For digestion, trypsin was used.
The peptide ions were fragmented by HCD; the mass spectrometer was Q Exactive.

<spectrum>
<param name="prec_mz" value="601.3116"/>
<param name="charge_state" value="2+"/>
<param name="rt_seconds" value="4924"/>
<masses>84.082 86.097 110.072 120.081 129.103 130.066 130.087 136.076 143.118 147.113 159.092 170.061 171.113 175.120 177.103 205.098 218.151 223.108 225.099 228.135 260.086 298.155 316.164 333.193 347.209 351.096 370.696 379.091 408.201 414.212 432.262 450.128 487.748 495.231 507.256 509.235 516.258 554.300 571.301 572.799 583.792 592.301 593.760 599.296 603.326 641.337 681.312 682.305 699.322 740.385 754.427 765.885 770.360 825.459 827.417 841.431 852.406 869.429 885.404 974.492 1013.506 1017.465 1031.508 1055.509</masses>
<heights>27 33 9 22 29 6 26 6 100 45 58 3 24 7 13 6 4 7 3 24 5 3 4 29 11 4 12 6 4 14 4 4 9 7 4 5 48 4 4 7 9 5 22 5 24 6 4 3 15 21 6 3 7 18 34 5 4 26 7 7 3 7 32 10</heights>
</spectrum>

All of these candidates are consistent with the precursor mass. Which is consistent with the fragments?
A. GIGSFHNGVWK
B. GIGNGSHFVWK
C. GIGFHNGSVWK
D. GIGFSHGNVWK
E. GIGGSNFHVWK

Selected: D, GIGFSHGNVWK. The number of matched b and y ions is 17 for A, 13 for B, 15 for C, 19 for D and 13 for E.

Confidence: confident, 99%
Interpreted peaks: [(84.08, "imm K-NH3"), (86.10, "imm L/I"), (110.07, "imm H"), (120.08, "imm F"), (129.10, "y_1-H2O"), (130.09, "y_1-NH3"), (143.12, "a_2"), (147.11, "y_1"), (159.09, "imm W"), (171.11, "b_2"), (177.10, "internal GF-CO"), (205.10, "internal GF"), (225.10, "internal SH"), (228.14, "b_3"), (316.16, "y_2-NH3"), (333.19, "y_2"), (370.70, "y_6^2+"), (408.20, "internal HGNV"), (414.21, "y_7^2+"), (432.26, "y_3"), (487.75, "y_8^2+"), (507.26, "y_9-H2O^2+"), (516.26, "y_9^2+"), (571.30, "a_6"), (572.80, "y_10^2+"), (592.30, "prec-H2O^2+"), (599.30, "b_6"), (603.33, "y_5"), (740.39, "y_6"), (770.36, "b_8"), (827.42, "y_7"), (841.43, "a_9"), (852.41, "b_9-NH3"), (869.43, "b_9"), (974.49, "y_8"), (1013.51, "y_9-H2O"), (1031.51, "y_9"), (1055.51, "b_10")]